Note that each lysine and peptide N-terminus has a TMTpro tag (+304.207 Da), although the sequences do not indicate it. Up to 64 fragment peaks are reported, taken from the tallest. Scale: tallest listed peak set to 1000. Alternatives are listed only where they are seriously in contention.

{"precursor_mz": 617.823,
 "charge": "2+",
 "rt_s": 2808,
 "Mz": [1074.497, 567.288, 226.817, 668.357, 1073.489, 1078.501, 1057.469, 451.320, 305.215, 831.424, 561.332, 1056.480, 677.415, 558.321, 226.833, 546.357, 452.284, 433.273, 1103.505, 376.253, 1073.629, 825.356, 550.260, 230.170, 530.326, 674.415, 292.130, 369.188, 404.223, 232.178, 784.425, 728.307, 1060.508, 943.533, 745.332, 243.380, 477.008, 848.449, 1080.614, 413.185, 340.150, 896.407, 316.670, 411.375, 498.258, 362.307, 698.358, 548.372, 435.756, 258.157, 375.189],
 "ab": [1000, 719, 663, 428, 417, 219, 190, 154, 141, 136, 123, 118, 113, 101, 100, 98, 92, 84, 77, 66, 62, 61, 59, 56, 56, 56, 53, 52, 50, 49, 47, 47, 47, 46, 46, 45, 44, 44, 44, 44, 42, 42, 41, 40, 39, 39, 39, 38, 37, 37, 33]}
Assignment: FTDYQTR
Confidence in the match: favoured
Other candidates: none close
Annotated peaks: 258.157 -> y2-H2O; 305.215 -> cleaved tag; 404.223 -> y3; 452.284 -> b1; 550.260 -> y4-NH3; 567.288 -> y4; 668.357 -> b3; 831.424 -> b4; 1060.508 -> b6

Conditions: The peptides result from digestion with trypsin. The instrument was Orbitrap Fusion Lumos.